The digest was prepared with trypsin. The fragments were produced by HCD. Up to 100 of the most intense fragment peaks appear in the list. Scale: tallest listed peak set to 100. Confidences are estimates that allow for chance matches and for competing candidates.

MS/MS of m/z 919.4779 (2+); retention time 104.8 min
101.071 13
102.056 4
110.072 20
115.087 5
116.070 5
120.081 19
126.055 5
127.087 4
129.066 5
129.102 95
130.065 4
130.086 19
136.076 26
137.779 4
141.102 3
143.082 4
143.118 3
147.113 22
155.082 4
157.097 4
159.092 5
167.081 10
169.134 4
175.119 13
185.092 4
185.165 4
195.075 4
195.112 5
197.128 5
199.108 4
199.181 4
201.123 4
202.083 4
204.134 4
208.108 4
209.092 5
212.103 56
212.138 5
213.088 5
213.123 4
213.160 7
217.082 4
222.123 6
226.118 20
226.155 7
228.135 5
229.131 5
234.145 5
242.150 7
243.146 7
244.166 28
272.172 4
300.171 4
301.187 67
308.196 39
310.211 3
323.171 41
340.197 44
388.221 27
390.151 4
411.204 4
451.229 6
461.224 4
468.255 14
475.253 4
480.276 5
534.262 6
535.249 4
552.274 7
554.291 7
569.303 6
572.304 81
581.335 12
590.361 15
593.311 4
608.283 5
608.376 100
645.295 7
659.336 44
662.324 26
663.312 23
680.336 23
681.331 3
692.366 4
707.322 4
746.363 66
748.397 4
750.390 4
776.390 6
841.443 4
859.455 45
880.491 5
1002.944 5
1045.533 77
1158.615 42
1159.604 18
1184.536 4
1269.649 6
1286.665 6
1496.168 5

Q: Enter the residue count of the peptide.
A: The peptide has 17 residues.

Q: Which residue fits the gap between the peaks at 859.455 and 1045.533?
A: The gap amounts to 186.078; the matching residue is tryptophan (W) at residue mass 186.079.

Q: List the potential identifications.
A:
- [-17.0265]-QTPNKQIWLSSPSSGPK, 99%

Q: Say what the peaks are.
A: imm. Q (101.071), int GP-CO (127.087), y1-H2O (129.102), y1-NH3 (130.086), y1 (147.113), int GP (155.082), imm. W (159.092), a2 (185.092), b2-H2O (195.075), int TP (199.108), int LS (201.123), int PN (212.103), b2 (213.088), y2-H2O (226.155), int QI (242.150), int NK (243.146), y2 (244.166), int IW (300.171), y3 (301.187), int PNK (340.197), y4 (388.221), int PNKQ (468.255), y5 (475.253), b5-H2O (534.262), b5-NH3 (535.249), b5 (552.274), y6-H2O (554.291), y6 (572.304), y7 (659.336), b6-H2O (662.324), b6-NH3 (663.312), b6 (680.336), y8 (746.363), b7-NH3 (776.390), y9-H2O (841.443), y9 (859.455), y10 (1045.533), y11 (1158.615), y12-NH3 (1269.649), y12 (1286.665)